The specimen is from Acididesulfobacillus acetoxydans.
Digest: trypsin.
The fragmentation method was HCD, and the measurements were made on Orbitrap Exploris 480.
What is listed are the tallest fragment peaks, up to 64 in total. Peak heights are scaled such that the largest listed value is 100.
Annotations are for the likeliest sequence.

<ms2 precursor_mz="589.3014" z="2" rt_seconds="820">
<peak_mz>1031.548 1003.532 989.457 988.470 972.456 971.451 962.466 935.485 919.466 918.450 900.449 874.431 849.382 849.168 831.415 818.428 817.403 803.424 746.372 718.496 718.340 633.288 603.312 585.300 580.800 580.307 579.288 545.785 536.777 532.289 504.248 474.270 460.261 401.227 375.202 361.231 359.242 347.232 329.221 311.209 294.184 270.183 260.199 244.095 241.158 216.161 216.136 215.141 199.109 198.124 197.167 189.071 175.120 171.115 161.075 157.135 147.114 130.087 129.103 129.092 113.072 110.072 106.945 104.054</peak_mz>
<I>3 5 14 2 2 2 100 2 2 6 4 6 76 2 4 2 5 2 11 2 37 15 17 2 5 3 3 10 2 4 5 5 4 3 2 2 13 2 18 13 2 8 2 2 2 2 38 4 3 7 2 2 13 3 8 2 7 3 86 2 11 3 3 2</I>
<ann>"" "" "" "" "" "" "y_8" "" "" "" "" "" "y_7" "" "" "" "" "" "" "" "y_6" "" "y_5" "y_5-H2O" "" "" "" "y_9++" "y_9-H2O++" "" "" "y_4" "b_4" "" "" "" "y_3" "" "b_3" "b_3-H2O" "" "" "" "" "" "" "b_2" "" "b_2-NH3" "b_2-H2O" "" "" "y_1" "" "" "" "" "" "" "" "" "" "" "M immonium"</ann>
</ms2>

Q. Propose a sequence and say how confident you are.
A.
1) SKLMDEDALR | high
Probably co-isolated: GMNGAIEEAER, charge 2, m/z 588.77; its peaks: b_2 189.071, y_3 375.202, y_5 633.288, y_6 746.372, y_8 874.431, y_9 988.470